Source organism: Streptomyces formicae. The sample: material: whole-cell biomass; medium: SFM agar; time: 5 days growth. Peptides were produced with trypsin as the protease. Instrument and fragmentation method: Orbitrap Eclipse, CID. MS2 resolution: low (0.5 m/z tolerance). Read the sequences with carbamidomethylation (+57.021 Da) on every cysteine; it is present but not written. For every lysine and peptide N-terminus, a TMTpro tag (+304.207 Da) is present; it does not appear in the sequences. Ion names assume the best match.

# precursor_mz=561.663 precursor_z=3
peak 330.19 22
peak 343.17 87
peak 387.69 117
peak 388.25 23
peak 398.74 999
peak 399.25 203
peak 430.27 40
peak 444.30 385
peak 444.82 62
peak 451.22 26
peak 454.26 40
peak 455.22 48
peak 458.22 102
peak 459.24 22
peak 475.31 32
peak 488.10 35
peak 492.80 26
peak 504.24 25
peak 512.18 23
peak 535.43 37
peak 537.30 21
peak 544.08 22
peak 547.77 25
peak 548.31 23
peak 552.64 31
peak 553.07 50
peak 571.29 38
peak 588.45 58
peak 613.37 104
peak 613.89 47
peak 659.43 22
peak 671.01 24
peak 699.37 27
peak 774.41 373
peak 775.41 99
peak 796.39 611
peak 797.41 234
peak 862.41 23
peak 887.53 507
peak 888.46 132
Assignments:
m/z 343.17: y3 +PAR
m/z 458.22: y4 +D
m/z 571.29: y5 +L
m/z 699.37: y6 +Q
m/z 796.39: y7 +P
m/z 398.74: y7²⁺
m/z 455.22: y8²⁺ +I
m/z 475.31: b2 +GL
m/z 588.45: b3 +I
m/z 659.43: b4 +A
m/z 774.41: b5 +D
m/z 387.69: b5²⁺
m/z 887.53: b6 +I
m/z 444.30: b6²⁺
m/z 492.80: b7²⁺ +P
m/z 613.37: b9²⁺ +QL
m/z 671.01: b10²⁺ +D
m/z 459.24: y4 isotope
m/z 775.41: b5 isotope
m/z 797.41: y7 isotope
m/z 888.46: b6 isotope
Assignment: GLIADIPQLDPAR (99%)
Modifications: only the fixed ones; Calculated monoisotopic mass: 1681.9688 Da; Backbone bonds with an ion: 9 of 12; Organism: Streptomyces formicae; Order taken from the database: G1-L2, P11-R13